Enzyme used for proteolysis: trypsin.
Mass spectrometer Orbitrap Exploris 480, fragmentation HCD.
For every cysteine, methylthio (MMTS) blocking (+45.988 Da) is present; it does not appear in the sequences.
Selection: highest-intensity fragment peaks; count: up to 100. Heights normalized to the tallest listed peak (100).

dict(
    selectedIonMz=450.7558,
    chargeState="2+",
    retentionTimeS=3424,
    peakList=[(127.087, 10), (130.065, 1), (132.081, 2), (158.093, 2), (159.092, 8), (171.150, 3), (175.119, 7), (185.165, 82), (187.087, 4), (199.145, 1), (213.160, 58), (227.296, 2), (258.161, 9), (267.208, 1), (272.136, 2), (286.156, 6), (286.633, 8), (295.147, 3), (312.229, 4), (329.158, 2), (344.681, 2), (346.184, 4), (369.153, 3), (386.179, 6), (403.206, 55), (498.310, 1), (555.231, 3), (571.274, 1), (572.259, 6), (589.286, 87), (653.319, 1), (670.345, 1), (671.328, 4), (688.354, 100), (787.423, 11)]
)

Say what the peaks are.
158.09 -> y1-NH3+; 159.09 -> immonium W; 171.15 -> VV-CO internal; 175.12 -> y1+; 185.17 -> a2+; 199.15 -> VV internal; 213.16 -> b2+; 258.16 -> VW-CO internal; 272.14 -> y2-NH3+; 286.16 -> VW internal; 286.63 -> y5-NH3++; 295.15 -> y5++; 312.23 -> b3+; 329.16 -> y3-NH3+; 344.68 -> y6++; 346.18 -> y3+; 386.18 -> y4-NH3+; 403.21 -> y4+; 498.31 -> b4+; 572.26 -> y5-NH3+; 589.29 -> y5+; 671.33 -> y6-NH3+; 688.35 -> y6+; 787.42 -> y7+

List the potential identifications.
LVVWGGNR (confidence 0.99)